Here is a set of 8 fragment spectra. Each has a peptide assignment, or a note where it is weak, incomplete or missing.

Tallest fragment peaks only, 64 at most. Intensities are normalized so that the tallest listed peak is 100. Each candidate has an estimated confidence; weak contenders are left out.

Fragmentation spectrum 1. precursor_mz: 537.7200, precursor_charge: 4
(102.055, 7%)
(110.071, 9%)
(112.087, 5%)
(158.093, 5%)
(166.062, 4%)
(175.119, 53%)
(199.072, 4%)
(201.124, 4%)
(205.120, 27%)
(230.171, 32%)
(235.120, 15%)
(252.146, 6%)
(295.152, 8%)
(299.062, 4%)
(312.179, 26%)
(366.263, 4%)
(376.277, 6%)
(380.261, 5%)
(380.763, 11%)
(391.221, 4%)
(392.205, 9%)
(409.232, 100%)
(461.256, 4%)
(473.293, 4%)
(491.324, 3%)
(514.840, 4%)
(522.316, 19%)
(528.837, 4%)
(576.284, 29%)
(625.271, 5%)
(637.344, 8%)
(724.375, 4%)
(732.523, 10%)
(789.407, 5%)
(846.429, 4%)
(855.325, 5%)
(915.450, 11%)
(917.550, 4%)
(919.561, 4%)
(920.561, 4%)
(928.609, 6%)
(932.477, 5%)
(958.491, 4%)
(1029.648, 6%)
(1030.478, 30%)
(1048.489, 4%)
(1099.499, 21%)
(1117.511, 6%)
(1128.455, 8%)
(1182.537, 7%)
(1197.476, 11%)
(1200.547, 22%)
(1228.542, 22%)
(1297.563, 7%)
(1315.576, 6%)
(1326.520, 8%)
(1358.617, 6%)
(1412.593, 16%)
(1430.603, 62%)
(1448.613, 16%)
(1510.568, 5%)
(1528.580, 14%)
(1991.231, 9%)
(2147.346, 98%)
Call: (tmt)-GSSDGRGS(ph)DS(ph)ESDLPHR [probable, 95%]
Chemical formula: C75[13C]4H129N26[15N]O39P2
Theoretical neutral mass: 2146.8521 Da
Explained intensity: 52%
Protein's organism: Homo sapiens
Observed mass: 2146.851 Da
What each peak is: 102.055 [Imm-E], 110.071 [Imm-H], 112.087 [Imm-R-NH3], 158.093 [y1-NH3], 175.119 [y1], 205.120 [y3^2+], 230.171 [cleaved tag], 235.120 [int(PH)], 295.152 [y2-NH3], 312.179 [y2], 391.221 [y3-H2O], 392.205 [y3-NH3], 409.232 [y3], 461.256 [b3], 522.316 [y4], 576.284 [b4], 637.344 [y5], 724.375 [y6], 789.407 [b6], 846.429 [b7], 915.450 [b8-H3PO4], 1030.478 [b9-H3PO4], 1128.455 [b9], 1197.476 [b10-H3PO4], 1326.520 [b11-H3PO4], 1528.580 [b13-H3PO4]

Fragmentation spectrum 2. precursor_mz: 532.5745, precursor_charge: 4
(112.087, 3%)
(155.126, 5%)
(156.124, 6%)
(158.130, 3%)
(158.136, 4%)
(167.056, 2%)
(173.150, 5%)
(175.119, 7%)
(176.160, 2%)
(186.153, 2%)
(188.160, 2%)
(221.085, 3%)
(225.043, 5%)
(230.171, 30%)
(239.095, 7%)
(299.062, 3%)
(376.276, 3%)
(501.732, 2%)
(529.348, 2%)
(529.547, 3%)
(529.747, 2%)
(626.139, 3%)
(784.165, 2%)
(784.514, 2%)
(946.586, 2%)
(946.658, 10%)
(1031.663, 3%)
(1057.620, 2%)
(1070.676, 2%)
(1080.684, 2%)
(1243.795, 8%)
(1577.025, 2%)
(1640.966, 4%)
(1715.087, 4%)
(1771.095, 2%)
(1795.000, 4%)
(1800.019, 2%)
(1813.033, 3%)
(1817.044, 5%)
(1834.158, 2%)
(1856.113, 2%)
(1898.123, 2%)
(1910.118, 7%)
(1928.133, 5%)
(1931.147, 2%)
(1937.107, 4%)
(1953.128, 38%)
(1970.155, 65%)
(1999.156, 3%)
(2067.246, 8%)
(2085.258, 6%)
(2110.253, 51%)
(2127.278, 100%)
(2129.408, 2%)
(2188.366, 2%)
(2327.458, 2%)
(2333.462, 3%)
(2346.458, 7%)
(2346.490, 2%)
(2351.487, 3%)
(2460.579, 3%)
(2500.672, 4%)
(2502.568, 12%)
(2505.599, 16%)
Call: (tmt)-TRPK(tmt)EGWQK(tmt)GPR [probable, 90%]
Chemical formula: C87[13C]12H162N25[15N]3O23
Theoretical neutral mass: 2126.2681 Da
Explained intensity: 29%
Protein's organism: Homo sapiens
Observed mass: 2126.269 Da
What each peak is: 112.087 [Imm-R-NH3], 175.119 [y1], 230.171 [cleaved tag], 1057.620 [y7], 1070.676 [b5], 1640.966 [y10], 1856.113 [b10], 2127.278 [prec]

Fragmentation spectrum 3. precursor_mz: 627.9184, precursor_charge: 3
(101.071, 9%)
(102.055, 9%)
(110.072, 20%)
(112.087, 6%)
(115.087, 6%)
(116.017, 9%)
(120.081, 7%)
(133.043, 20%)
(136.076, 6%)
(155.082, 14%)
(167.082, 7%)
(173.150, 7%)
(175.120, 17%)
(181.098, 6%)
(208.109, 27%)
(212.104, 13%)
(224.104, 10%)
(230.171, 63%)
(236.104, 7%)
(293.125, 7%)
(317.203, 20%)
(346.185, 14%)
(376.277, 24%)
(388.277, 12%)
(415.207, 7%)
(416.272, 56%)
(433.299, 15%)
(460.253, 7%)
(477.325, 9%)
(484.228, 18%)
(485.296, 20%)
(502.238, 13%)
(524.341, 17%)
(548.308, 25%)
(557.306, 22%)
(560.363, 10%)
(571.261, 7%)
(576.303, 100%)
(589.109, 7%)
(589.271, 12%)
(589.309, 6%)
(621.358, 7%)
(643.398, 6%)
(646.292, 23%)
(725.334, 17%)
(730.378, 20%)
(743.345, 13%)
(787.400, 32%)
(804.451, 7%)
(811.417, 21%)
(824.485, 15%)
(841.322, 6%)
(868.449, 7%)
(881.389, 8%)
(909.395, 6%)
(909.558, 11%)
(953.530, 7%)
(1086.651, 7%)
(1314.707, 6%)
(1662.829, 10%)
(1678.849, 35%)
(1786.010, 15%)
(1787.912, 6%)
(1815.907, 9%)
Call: (tmt)-SVC(cam)PGGSS(ph)PGSSS(ph)GGGR [likely, 80%]; alternatively (tmt)-SVC(cam)PGGS(ph)SPGSSS(ph)GGGR [unlikely, 10%]; alternatively (tmt)-SVC(cam)PGGSS(ph)PGSS(ph)SGGGR [unlikely, 5%]
Protein's organism: Homo sapiens
Observed mass: 1880.733 Da
What each peak is under the best match: 112.087 [Imm-R-NH3], 133.043 [Imm-C(cam)], 155.082 [int(PG)], 175.120 [y1], 208.109 [y5-H3PO4^2+], 212.104 [int(PGG)], 230.171 [cleaved tag], 317.203 [b1], 346.185 [y4], 388.277 [a2], 415.207 [y5-H3PO4], 416.272 [b2], 502.238 [y6-H3PO4], 548.308 [a3], 576.303 [b3], 589.271 [y7-H3PO4], 646.292 [y8-H3PO4], 730.378 [b5], 743.345 [y9-H3PO4], 787.400 [b6], 841.322 [y9]

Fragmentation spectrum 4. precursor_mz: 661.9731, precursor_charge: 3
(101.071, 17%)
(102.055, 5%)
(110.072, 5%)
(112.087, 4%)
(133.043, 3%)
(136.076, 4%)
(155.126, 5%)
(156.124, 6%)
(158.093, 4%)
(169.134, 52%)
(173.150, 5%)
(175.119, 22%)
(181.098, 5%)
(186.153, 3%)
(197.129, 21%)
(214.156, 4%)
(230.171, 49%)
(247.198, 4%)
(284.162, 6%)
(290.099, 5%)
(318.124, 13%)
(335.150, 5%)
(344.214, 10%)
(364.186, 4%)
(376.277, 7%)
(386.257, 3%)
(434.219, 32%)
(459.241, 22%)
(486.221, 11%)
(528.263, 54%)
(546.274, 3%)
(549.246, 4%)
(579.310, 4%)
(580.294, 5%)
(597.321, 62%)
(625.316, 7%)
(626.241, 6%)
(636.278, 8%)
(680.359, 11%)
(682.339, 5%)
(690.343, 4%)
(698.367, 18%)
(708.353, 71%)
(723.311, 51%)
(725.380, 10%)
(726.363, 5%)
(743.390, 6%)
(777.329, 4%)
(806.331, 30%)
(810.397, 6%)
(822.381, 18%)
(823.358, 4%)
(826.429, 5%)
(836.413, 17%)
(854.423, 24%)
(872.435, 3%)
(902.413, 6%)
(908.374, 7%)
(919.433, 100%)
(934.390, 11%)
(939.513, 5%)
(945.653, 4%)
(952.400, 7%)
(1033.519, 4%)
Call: (tmt)-NDS(ph)PTQIPVSSDVC(cam)R [confident, 99%]
Chemical formula: C75[13C]4H132N22[15N]O32PS
Theoretical neutral mass: 1982.8972 Da
Explained intensity: 66%
Protein's organism: Homo sapiens
Observed mass: 1982.897 Da
What each peak is: 101.071 [Imm-Q], 112.087 [Imm-R-NH3], 133.043 [Imm-C(cam)], 158.093 [y1-NH3], 169.134 [int(PV-CO)], 175.119 [y1], 197.129 [int(PV)], 230.171 [cleaved tag], 284.162 [int(PVS)], 290.099 [int(SSD)], 318.124 [y2-NH3], 335.150 [y2], 344.214 [b1], 434.219 [y3], 459.241 [b2], 486.221 [int(PVSSD)], 528.263 [b3-H3PO4], 549.246 [y4], 625.316 [b4-H3PO4], 626.241 [b3], 636.278 [y5], 723.311 [y6], 726.363 [b5-H3PO4], 806.331 [b5-H2O], 822.381 [y7], 854.423 [b6-H3PO4], 902.413 [y8-NH3], 919.433 [y8], 934.390 [b6-H2O], 952.400 [b6]

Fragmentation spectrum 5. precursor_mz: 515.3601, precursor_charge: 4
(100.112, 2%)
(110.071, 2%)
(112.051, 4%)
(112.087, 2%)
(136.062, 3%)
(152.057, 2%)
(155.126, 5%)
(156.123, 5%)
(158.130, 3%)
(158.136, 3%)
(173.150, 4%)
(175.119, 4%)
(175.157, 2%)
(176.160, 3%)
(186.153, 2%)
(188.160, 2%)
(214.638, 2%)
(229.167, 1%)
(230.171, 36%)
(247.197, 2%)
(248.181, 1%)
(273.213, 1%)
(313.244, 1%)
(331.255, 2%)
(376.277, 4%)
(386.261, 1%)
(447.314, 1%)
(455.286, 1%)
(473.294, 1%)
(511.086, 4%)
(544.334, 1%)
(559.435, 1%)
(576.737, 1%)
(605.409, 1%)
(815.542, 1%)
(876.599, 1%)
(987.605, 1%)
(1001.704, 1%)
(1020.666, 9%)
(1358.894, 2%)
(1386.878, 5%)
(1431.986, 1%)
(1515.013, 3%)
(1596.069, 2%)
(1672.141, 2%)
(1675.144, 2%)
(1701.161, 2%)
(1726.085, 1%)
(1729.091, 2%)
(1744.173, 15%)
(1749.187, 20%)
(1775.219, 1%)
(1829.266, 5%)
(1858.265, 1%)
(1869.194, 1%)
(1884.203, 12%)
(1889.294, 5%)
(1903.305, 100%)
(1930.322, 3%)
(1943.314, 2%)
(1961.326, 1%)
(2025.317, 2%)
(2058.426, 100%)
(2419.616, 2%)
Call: (tmt)-K(tmt)AK(tmt)AAAK(tmt)PK(tmt) [possible, 60%]
Observed mass: 2057.411 Da
What each peak is: 230.171 [cleaved tag], 376.277 [y1], 559.435 [a1], 2058.426 [prec]

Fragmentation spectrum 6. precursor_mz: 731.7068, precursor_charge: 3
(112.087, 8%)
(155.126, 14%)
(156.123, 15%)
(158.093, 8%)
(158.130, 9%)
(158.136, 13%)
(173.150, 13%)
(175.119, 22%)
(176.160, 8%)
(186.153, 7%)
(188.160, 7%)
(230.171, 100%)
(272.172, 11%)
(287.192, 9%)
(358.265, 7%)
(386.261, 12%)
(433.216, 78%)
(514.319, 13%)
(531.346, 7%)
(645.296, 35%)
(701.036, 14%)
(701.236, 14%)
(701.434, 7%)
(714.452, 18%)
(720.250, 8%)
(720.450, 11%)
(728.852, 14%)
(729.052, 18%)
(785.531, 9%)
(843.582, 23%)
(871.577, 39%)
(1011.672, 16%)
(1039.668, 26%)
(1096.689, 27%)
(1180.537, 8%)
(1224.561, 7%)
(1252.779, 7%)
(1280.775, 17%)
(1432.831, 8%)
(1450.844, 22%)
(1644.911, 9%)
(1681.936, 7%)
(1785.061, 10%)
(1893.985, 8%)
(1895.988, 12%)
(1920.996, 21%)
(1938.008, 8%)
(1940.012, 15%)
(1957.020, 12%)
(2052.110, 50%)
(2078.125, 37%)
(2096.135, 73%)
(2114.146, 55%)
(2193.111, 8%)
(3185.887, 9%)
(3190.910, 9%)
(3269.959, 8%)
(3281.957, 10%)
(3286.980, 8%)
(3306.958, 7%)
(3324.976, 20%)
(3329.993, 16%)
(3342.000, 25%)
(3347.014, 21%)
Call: (tmt)-GVQK(tmt)PAGPSTS(ph)PDGNSR [probable, 85%]; alternatively (tmt)-GVQK(tmt)PAGPST(ph)SPDGNSR [unlikely, 10%]
Chemical formula: C83[13C]8H152N25[15N]2O33P
Theoretical neutral mass: 2192.0993 Da
Explained intensity: 42%
Protein's organism: Homo sapiens
Observed mass: 2192.099 Da
What each peak is under the best match: 112.087 [Imm-R-NH3], 158.093 [y1-NH3], 175.119 [y1], 230.171 [cleaved tag], 287.192 [b1], 358.265 [a2], 386.261 [b2], 433.216 [y4], 514.319 [b3], 645.296 [y6], 843.582 [a4], 871.577 [b4], 1011.672 [a6], 1039.668 [b6], 1096.689 [b7], 1224.561 [y13-H3PO4], 1252.779 [a9], 1280.775 [b9], 1450.844 [b11-H3PO4], 2193.111 [prec]

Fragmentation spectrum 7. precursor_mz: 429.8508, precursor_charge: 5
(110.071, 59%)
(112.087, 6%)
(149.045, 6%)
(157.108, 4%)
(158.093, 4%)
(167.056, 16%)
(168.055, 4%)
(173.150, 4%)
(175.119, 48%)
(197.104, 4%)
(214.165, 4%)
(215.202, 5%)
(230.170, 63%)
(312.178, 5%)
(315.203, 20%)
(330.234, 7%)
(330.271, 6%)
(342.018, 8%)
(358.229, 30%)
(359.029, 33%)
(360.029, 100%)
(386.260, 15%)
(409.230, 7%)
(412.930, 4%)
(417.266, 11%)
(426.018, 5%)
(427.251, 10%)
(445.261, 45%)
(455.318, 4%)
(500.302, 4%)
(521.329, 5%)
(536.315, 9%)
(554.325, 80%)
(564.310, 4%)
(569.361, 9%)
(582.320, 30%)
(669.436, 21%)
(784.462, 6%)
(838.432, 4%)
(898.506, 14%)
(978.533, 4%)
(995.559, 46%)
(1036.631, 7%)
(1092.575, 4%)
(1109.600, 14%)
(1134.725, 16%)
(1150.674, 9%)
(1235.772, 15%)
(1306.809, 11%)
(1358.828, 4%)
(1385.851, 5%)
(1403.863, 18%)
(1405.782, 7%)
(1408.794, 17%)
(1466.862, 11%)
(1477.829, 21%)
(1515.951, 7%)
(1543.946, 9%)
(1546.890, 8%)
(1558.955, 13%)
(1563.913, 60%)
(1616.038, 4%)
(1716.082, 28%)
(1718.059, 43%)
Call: (tmt)-QSHPK(tmt)NPNDK(tmt)HR [confident, 99%]
Chemical formula: C84[13C]12H156N27[15N]3O25
Theoretical neutral mass: 2144.2172 Da
Explained intensity: 56%
Protein's organism: Homo sapiens
Observed mass: 2144.218 Da
What each peak is: 110.071 [Imm-H], 112.087 [Imm-R-NH3], 157.108 [y1-H2O], 158.093 [y1-NH3], 175.119 [y1], 230.170 [cleaved tag], 312.178 [y2], 330.234 [a1], 358.229 [b1], 417.266 [a2], 427.251 [b2-H2O], 445.261 [b2], 455.318 [int(PK(tmt))], 554.325 [a3], 564.310 [b3-H2O], 569.361 [int(PK(tmt)N)], 582.320 [b3], 669.436 [y3], 784.462 [y4], 898.506 [y5], 978.533 [y6-NH3], 995.559 [y6], 1036.631 [b5], 1092.575 [y7-NH3], 1109.600 [y7], 1150.674 [b6], 1466.862 [y8], 1546.890 [y9-NH3], 1563.913 [y9]

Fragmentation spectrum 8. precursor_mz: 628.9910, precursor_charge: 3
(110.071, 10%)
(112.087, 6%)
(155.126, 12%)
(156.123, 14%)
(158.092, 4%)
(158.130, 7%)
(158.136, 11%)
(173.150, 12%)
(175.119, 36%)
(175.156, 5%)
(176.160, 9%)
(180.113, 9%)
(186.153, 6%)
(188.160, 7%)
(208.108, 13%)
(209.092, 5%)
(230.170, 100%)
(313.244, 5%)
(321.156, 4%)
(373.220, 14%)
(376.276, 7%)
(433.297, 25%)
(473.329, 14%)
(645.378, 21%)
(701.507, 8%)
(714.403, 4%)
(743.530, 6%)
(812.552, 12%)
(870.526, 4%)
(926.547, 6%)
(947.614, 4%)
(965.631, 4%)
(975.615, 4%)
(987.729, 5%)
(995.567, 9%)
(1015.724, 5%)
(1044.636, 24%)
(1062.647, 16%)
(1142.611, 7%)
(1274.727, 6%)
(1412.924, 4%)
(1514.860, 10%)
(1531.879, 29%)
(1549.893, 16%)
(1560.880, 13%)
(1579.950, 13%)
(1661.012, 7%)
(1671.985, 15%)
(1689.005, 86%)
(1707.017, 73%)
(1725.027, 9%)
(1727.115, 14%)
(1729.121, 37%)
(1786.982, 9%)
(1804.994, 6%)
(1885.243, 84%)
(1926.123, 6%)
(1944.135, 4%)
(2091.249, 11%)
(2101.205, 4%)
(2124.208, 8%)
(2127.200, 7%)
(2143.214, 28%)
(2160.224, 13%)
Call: (tmt)-K(tmt)RS(ph)YS(ph)PDGK(tmt) [probable, 85%]
Chemical formula: C68[13C]12H134N17[15N]3O27P2
Theoretical neutral mass: 1883.9516 Da
Explained intensity: 20%
Protein's organism: Homo sapiens
Observed mass: 1883.951 Da
What each peak is: 112.087 [Imm-R-NH3], 230.170 [cleaved tag], 376.276 [y1], 433.297 [y2], 645.378 [y4], 714.403 [y5-H3PO4], 743.530 [b2], 812.552 [b3-H3PO4], 975.615 [b4-H3PO4], 1142.611 [b5-H3PO4]

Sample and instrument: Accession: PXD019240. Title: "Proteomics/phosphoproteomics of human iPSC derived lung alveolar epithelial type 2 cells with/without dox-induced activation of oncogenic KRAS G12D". organism=Homo sapiens. Protease used: trypsin. The mass spectrometer used for acquisition was Q Exactive HF-X. Processing: isotope clusters collapsed and converted to charge 1; other peaks left as measured.